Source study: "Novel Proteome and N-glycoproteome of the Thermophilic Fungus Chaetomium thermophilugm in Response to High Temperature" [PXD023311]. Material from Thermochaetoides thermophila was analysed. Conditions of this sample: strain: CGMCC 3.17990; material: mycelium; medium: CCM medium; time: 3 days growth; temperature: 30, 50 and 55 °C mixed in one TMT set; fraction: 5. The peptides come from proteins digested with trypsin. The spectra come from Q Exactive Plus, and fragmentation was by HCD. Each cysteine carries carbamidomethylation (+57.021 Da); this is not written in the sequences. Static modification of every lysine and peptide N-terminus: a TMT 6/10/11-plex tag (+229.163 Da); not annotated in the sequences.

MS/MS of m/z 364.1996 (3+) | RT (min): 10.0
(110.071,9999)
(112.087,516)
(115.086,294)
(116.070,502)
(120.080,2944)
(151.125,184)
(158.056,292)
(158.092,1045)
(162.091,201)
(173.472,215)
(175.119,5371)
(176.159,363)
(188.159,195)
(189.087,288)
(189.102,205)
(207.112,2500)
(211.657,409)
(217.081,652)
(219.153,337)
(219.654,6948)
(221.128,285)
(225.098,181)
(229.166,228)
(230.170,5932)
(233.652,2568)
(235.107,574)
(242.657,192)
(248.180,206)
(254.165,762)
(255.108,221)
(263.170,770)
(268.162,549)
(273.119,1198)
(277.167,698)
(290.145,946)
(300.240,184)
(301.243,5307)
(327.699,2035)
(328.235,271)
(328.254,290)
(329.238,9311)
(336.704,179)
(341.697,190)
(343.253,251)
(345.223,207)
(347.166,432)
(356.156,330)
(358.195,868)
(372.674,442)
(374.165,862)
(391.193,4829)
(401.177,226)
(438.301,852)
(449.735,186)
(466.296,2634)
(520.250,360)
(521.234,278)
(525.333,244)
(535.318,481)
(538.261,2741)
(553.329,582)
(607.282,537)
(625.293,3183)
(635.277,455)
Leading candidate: VHSFTDR 0.99
Elemental formula: C45[13C]4H76N13[15N]O14; Calculated monoisotopic mass: 1089.5770 Da; Precursor error: -0.0 ppm; Explained intensity: 80%; Bond coverage: 6 of 6; Protein match: Uncharacterized protein (CTHT_0003820, G0RZQ7); Residues: 161-167; Protein's organism: Chaetomium thermophilum
Matched peaks:
imm. H: 110.07
b_1+: 329.24
tag ion: 230.17
y_1+: 175.12
a_1+: 301.24
y_3+: 391.19
y_5+: 625.29
imm. F: 120.08
y_4+: 538.26
b_2+: 466.30
b_2++: 233.65
int SF-CO: 207.11
y_2-NH3+: 273.12
y_1-NH3+: 158.09
y_2+: 290.15
parent-H2O+++: 358.20
y_3-NH3+: 374.17
a_2+: 438.30
b_3++: 277.17
int TD: 217.08
b_3+: 553.33
int SF: 235.11
b_3-H2O++: 268.16
y_5-H2O+: 607.28
imm. R-NH3: 112.09
b_3-H2O+: 535.32
y_6-H2O++: 372.67
y_4-H2O+: 520.25
int TD-CO: 189.09
y_4-NH3+: 521.23
a_3+: 525.33
b_4-H2O++: 341.70
b_6-H2O++: 449.74
int HS: 225.10